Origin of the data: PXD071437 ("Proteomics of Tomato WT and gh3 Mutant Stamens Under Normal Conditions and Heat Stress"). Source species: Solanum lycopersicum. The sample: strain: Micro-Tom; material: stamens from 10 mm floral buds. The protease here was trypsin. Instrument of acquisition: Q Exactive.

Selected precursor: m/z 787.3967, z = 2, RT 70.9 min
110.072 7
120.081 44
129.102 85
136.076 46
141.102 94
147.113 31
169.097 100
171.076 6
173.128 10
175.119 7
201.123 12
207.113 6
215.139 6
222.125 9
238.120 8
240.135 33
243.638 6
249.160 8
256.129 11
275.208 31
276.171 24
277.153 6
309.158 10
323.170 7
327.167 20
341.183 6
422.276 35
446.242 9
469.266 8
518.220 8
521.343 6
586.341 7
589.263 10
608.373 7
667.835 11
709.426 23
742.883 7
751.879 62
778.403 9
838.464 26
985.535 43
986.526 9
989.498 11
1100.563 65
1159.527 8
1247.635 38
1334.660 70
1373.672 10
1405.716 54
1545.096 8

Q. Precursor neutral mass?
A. Neutral mass = 2 × (m/z − 1.00728) = 1572.779 Da.

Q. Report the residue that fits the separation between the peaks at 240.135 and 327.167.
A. The residue mass of serine (S) is 87.032, which matches the gap of 87.032.

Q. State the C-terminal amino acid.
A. Lysine, symbol K.

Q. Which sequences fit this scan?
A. APASFDFETSVFKK
Confidence: 0.99
Lower-ranked matches: n/a

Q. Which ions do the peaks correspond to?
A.
y1	147.113
y2	275.208
y3	422.276
y4	521.343
y5	608.373
y6	709.426
y7	838.464
y8	985.535
y9	1100.563
y10	1247.635
y11	1334.660
y11(2+)	667.835
y13(2+)	751.879
b2	169.097
b3	240.135
b4	327.167
b6	589.263
y1-18	129.102
b3-18	222.125
b4-18	309.158
a2	141.102
int. PAS-18	238.120
int. PAS	256.129
int. FK	276.171
imm(F)	120.081